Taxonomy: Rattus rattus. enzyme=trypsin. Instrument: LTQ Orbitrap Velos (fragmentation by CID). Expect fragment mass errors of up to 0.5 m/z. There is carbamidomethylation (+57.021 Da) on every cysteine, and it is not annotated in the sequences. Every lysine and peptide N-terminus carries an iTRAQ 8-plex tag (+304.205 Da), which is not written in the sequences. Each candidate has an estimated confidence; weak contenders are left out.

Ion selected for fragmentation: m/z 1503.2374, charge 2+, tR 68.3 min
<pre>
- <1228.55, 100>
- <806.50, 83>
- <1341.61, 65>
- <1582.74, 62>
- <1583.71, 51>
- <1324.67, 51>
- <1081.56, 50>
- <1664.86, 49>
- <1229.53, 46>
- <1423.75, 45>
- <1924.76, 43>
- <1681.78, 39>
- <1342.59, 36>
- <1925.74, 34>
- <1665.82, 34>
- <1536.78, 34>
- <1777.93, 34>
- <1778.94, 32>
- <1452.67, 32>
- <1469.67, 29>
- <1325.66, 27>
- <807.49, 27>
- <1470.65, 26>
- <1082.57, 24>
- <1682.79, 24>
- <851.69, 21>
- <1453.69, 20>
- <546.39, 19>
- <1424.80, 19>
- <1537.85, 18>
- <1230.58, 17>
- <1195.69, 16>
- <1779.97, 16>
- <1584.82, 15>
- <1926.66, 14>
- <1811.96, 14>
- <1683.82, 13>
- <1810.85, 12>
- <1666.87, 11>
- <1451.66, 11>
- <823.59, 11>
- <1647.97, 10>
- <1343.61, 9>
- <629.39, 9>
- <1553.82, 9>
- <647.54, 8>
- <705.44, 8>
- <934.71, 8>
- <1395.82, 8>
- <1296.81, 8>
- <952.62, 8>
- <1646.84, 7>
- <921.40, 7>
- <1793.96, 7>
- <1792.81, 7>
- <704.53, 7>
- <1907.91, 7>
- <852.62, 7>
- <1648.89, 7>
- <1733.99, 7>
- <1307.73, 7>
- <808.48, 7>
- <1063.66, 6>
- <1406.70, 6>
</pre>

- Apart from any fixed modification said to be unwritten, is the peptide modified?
  No, none.

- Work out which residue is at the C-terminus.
  Residue: arginine (R).

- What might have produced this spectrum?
  LQTGFTENEVLQIFCDTCEAVAR
Reliability: confident

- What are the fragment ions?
  705.44 y6+ | 806.50 y7+ | 921.40 y8+ | 1228.55 y10+ | 1341.61 y11+ | 1469.67 y12+ | 1582.74 y13+ | 1681.78 y14+ | 1810.85 y15+ | 1924.76 y16+ | 546.39 b2+ | 647.54 b3+ | 704.53 b4+ | 851.69 b5+ | 952.62 b6+ | 1081.56 b7+ | 1195.69 b8+ | 1324.67 b9+ | 1423.75 b10+ | 1536.78 b11+ | 1664.86 b12+ | 1777.93 b13+ | 1451.66 y12-H2O+ | 1452.67 y12-NH3+ | 1792.81 y15-H2O+ | 629.39 b3-H2O+ | 934.71 b6-H2O+ | 1063.66 b7-H2O+ | 1307.73 b9-NH3+ | 1406.70 b10-NH3+ | 1646.84 b12-H2O+ | 823.59 a5+ | 1296.81 a9+ | 1395.82 a10+ | 807.49 y7+ isotope | 852.62 b5+ isotope | 1082.57 b7+ isotope | 1229.53 y10+ isotope | 1325.66 b9+ isotope | 1342.59 y11+ isotope | 1424.80 b10+ isotope | 1453.69 y12-NH3+ isotope | 1470.65 y12+ isotope | 1537.85 b11+ isotope | 1583.71 y13+ isotope | 1665.82 b12+ isotope | 1682.79 y14+ isotope | 1778.94 b13+ isotope | 1793.96 y15-H2O+ isotope | 1811.96 y15+ isotope | 1925.74 y16+ isotope

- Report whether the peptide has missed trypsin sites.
  There are none.

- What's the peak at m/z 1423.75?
  The signal at m/z 1423.75 corresponds to b10+, namely the first 10 residues (LQTGFTENEV), charge 1+.

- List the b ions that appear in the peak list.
  b2, b3, b4, b5, b6, b7, b8, b9, b10, b11, b12 and b13.

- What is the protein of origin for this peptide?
  AP2-associated protein kinase 1 (Aak1, P0C1X8, Rattus norvegicus), residues 142 to 164.